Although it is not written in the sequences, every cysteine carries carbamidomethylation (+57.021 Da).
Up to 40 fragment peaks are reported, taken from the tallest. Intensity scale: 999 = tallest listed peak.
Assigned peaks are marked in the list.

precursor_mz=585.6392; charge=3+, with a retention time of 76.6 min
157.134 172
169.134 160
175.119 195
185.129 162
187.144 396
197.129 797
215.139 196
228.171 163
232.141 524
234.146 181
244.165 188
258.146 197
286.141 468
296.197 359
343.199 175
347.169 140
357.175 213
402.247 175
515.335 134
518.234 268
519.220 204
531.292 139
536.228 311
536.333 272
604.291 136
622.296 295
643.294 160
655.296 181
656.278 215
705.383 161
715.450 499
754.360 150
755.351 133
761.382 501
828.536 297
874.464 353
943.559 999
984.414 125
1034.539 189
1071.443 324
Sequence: unknown

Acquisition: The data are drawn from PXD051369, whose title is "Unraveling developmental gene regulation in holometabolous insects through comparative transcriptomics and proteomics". The sample material stems from Bombyx mori. Sample conditions: material: whole animal; time: pupa, day 3 post-pupation; stage: pupa. Enzyme used for proteolysis: trypsin. Instrument = Orbitrap Exploris 480; fragmentation = HCD.